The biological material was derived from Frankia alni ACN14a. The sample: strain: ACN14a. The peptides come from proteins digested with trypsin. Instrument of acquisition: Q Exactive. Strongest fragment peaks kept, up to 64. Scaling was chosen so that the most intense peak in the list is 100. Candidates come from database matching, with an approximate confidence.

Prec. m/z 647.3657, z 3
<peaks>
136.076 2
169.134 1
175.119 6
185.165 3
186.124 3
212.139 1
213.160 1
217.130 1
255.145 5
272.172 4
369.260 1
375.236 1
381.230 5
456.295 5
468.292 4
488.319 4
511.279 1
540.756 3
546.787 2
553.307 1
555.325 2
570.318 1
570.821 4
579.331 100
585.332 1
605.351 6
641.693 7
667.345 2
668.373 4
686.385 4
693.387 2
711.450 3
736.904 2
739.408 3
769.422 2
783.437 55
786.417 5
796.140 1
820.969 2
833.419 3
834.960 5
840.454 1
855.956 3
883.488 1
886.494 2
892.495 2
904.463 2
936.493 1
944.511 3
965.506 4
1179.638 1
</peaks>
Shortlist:
1. VLRGEIDPVAERHPVPR: 99%
Mods: none; Elemental formula: C85H142N28O24; Monoisotopic mass: 1939.0752 Da; Precursor mass error: +0.0 ppm; Explained intensity: 80%; Cleavages seen: 10 of 16; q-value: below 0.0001; Protein match: Fatty acid oxidation complex alpha-subunit (FRAAL2096, Q0RNZ0); Location: 236-252; Species: Frankia alni; Precursor neutral mass: 1939.075 Da
Ion assignments: y1 (175.119), a2 (185.165), y3²⁺ (186.124), b2 (213.160), y2-NH3 (255.145), y2 (272.172), b3 (369.260), y6²⁺ (381.230), y4 (468.292), internal PVAER (553.307), b5 (555.325), y10-NH3²⁺ (570.821), y10²⁺ (579.331), y5 (605.351), precursor-NH3³⁺ (641.693), b12²⁺ (668.373), y12²⁺ (693.387), b13²⁺ (736.904), b7 (783.437), y14²⁺ (786.417), b15²⁺ (834.960), y15-NH3²⁺ (855.956), b16²⁺ (883.488), y8-NH3 (944.511), b11 (1179.638)